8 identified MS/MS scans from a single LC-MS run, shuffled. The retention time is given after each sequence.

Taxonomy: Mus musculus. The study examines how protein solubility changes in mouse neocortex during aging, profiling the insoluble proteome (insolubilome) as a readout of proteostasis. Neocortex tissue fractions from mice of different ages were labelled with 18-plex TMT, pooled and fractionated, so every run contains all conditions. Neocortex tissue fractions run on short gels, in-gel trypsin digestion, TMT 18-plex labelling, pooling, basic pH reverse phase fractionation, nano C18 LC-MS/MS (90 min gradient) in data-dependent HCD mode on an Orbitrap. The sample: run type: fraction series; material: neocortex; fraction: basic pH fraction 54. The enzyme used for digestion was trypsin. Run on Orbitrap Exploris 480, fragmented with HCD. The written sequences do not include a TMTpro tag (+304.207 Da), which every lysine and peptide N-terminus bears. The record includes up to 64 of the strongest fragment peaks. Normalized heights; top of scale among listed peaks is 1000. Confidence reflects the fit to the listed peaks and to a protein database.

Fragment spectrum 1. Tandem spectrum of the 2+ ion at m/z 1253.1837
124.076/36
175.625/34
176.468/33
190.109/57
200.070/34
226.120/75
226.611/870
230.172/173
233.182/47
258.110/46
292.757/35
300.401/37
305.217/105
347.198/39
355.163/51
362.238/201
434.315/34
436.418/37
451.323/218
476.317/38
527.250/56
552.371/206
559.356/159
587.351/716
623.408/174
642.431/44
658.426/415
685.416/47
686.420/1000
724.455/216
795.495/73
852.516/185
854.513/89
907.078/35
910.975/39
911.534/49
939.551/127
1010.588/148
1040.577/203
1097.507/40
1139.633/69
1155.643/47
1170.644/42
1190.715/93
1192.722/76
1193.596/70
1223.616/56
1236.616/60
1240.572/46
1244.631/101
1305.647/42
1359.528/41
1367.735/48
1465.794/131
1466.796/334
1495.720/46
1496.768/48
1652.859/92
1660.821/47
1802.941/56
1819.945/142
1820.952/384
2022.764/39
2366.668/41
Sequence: GPQVPAGEPTQEASGATATK - very high, 99%
Assigned peaks: 451.323 is y1; 552.371 is y2; 623.408 is y3; 724.455 is y4; 795.495 is y5; 852.516 is y6; 939.551 is y7; 1010.588 is y8; 1139.633 is y9; 1465.794 is y12; 1819.945 is y16; 362.238 is b1; 587.351 is b3; 686.420 is b4; 854.513 is b6; 911.534 is b7; 1040.577 is b8; 559.356 is a3; 658.426 is a4; 226.120 is PQ internal; 258.110 is QE internal; 355.163 is PAGE internal; 527.250 is PTQEA internal; 305.217 is tag ion
Retention time: 66.1 min

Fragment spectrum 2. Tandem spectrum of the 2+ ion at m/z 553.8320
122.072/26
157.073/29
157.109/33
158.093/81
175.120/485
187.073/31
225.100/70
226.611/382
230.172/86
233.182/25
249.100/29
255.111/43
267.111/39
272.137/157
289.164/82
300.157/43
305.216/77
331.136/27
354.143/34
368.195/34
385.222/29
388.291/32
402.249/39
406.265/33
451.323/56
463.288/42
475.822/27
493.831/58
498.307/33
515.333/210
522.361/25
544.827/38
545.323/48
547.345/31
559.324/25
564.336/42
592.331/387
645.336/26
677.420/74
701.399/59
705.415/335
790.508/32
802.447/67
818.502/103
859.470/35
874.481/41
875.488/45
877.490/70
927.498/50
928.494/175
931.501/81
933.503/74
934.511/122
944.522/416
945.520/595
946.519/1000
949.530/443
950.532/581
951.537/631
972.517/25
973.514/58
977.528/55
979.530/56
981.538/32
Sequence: TGELINR - very high, 99%
Assigned peaks: 175.120 is y1; 289.164 is y2; 402.249 is y3; 515.333 is y4; 701.399 is y6; 406.265 is b1; 463.288 is b2; 592.331 is b3; 705.415 is b4; 818.502 is b5; 157.109 is y1-H2O; 158.093 is y1-NH3; 272.137 is y2-NH3; 385.222 is y3-NH3; 498.307 is y4-NH3; 564.336 is a3; 677.420 is a4; 790.508 is a5; 544.827 is precursor-H2O++; 545.323 is precursor-NH3++; 300.157 is GEL internal; 305.216 is tag ion
Retention time: 35.9 min

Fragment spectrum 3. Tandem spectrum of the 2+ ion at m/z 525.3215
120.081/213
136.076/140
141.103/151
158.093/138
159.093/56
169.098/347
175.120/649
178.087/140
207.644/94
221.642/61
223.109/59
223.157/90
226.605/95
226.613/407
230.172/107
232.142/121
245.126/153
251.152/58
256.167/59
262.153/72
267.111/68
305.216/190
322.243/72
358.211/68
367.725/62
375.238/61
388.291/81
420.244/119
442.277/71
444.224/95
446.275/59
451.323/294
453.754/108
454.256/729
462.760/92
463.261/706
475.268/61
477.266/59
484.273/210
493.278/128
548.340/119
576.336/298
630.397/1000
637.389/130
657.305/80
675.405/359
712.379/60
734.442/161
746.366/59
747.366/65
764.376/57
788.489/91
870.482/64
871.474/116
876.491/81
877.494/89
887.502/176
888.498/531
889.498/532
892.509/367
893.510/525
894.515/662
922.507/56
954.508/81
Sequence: DGVVLSR - very high, 99%
Assigned peaks: 175.120 is y1; 262.153 is y2; 375.238 is y3; 630.397 is y6; 420.244 is b1; 477.266 is b2; 576.336 is b3; 675.405 is b4; 788.489 is b5; 158.093 is y1-NH3; 245.126 is y2-NH3; 358.211 is y3-NH3; 548.340 is a3; 256.167 is GVV internal; 305.216 is tag ion
Retention time: 39.0 min

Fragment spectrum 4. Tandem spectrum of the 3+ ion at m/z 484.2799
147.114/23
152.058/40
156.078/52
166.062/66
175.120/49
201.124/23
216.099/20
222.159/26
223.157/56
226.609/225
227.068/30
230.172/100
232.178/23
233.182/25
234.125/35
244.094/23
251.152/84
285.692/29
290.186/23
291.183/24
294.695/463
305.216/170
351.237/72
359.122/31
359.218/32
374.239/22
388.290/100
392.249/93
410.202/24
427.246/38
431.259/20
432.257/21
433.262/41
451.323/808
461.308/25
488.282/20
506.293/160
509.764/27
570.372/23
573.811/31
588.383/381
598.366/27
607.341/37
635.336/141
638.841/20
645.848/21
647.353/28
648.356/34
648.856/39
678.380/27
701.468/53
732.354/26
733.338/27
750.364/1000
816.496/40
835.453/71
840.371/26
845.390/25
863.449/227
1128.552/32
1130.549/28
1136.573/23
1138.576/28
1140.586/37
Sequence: SNEDLHK - very high, 99%
Assigned peaks: 451.323 is y1; 588.383 is y2; 294.695 is y2++; 701.468 is y3; 351.237 is y3++; 816.496 is y4; 392.249 is b1; 506.293 is b2; 635.336 is b3; 750.364 is b4; 863.449 is b5; 570.372 is y2-H2O; 488.282 is b2-H2O; 732.354 is b4-H2O; 733.338 is b4-NH3; 607.341 is a3; 835.453 is a5; 216.099 is NE-CO internal; 223.157 is LH-CO internal; 244.094 is NE internal; 251.152 is LH internal; 359.122 is NED internal; 305.216 is tag ion
Retention time: 22.9 min

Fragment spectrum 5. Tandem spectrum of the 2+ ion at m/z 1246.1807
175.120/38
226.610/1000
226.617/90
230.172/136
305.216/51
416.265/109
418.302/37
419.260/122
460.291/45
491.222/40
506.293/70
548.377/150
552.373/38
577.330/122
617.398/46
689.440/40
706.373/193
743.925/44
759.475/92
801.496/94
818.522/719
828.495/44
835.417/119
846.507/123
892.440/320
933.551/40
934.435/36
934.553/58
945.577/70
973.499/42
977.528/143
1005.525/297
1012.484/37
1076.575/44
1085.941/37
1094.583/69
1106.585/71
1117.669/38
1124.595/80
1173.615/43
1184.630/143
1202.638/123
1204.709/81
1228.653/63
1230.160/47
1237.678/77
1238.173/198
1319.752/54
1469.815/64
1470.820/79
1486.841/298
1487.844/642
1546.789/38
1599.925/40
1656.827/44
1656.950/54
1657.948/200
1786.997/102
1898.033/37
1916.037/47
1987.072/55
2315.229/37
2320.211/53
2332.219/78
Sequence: NSAEEGLPANSALDNRPK - very high, 99%
Assigned peaks: 548.377 is y2; 818.522 is y4; 933.551 is y5; 1117.669 is y7; 1204.709 is y8; 1486.841 is y11; 743.925 is y11++; 1599.925 is y12; 1656.950 is y13; 419.260 is b1; 506.293 is b2; 577.330 is b3; 706.373 is b4; 835.417 is b5; 892.440 is b6; 1005.525 is b7; 1173.615 is b9; 801.496 is y4-NH3; 1469.815 is y11-NH3; 1656.827 is b14-NH3; 977.528 is a7; 1237.678 is precursor-NH3++; 305.216 is tag ion; 1238.173 is precursor-NH3++ iso1; 1470.820 is y11-NH3 iso1
Retention time: 60.3 min

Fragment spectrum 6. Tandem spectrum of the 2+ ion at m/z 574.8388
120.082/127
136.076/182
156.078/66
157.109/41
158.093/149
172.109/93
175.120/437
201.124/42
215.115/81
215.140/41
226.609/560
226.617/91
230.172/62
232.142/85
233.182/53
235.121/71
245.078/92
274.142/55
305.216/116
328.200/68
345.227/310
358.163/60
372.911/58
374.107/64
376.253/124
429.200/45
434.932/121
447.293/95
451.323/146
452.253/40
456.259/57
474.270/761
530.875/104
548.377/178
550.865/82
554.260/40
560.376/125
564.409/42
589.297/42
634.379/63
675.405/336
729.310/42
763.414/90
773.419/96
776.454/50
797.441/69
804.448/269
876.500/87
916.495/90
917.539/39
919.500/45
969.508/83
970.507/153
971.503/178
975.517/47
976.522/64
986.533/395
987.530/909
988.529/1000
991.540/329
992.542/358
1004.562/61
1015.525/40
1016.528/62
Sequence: AALDELGR - very high, 99%
Assigned peaks: 175.120 is y1; 232.142 is y2; 345.227 is y3; 474.270 is y4; 589.297 is y5; 773.419 is y7; 376.253 is b1; 447.293 is b2; 560.376 is b3; 675.405 is b4; 804.448 is b5; 917.539 is b6; 157.109 is y1-H2O; 158.093 is y1-NH3; 215.115 is y2-NH3; 328.200 is y3-NH3; 456.259 is y4-H2O; 776.454 is a5; 358.163 is LDE internal; 429.200 is ALDE internal; 305.216 is tag ion
Retention time: 60.4 min

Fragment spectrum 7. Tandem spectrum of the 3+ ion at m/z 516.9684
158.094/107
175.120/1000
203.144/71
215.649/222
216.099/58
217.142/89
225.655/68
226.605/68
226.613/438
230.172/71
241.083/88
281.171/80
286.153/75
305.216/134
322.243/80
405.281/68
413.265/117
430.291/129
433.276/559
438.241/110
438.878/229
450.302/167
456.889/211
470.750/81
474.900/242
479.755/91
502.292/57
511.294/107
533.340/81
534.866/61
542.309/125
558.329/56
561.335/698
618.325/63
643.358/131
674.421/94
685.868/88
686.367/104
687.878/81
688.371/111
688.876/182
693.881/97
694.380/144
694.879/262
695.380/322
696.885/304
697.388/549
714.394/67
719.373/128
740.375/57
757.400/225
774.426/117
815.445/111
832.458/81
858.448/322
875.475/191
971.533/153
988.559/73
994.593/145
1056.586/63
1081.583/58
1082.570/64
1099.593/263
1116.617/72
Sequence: QQLTNTEVRR - very high, 99%
Assigned peaks: 175.120 is y1; 430.291 is y3; 215.649 is y3++; 774.426 is y6; 875.475 is y7; 438.241 is y7++; 988.559 is y8; 1116.617 is y9; 433.276 is b1; 561.335 is b2; 674.421 is b3; 158.094 is y1-NH3; 413.265 is y3-NH3; 542.309 is y4-NH3; 643.358 is y5-NH3; 757.400 is y6-NH3; 858.448 is y7-NH3; 971.533 is y8-NH3; 1099.593 is y9-NH3; 405.281 is a1; 533.340 is a2; 511.294 is precursor-NH3+++; 216.099 is TN internal; 305.216 is tag ion
Retention time: 17.4 min

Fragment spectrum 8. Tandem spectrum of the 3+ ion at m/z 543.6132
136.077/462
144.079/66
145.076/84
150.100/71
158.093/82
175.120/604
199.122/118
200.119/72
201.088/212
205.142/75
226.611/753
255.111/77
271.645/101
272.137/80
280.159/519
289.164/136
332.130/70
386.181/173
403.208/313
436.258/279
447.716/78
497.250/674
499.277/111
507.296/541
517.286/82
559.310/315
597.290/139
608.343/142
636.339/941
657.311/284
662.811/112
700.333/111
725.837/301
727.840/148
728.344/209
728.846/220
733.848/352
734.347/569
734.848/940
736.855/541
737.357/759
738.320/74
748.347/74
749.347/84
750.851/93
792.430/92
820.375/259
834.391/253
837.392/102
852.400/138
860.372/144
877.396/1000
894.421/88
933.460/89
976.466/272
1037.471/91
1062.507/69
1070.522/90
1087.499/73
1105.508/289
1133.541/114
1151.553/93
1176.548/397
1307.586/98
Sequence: MAEVGYDRNNR - very high, 99%
Assigned peaks: 175.120 is y1; 289.164 is y2; 403.208 is y3; 559.310 is y4; 280.159 is y4++; 894.421 is y7; 447.716 is y7++; 497.250 is y8++; 597.290 is y10++; 436.258 is b1; 507.296 is b2; 636.339 is b3; 792.430 is b5; 1070.522 is b7; 158.093 is y1-NH3; 272.137 is y2-NH3; 386.181 is y3-NH3; 271.645 is y4-NH3++; 657.311 is y5-NH3; 820.375 is y6-NH3; 877.396 is y7-NH3; 976.466 is y8-NH3; 1105.508 is y9-NH3; 1176.548 is y10-NH3; 608.343 is a3; 201.088 is AE internal; 136.077 is immonium Y
Retention time: 27.3 min